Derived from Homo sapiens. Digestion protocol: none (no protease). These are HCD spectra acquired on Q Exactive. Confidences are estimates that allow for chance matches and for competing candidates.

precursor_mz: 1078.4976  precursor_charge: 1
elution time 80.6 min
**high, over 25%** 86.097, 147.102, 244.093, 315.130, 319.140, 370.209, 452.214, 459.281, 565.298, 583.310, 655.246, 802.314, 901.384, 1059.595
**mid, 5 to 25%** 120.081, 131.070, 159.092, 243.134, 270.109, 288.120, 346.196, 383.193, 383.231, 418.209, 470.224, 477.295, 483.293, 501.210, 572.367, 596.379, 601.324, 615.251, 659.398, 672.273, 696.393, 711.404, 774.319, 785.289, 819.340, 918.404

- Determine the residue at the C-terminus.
  A = alanine.

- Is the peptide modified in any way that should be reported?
  No modifications to list.

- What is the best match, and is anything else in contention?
  NEAWNGFVAA
Confidence: very high, 99%

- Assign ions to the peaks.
  imm. F: 120.081
imm. W: 159.092
b(2): 244.093
b(3): 315.130
int. NGF: 319.140
int. NGFV: 418.209
b(4): 501.210
b(5): 615.251
b(6)-NH3: 655.246
b(6): 672.273
b(7)-NH3: 802.314
b(7): 819.340
b(8)-NH3: 901.384
b(8): 918.404

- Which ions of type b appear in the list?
  b2, b3, b4, b5, b6, b7 and b8.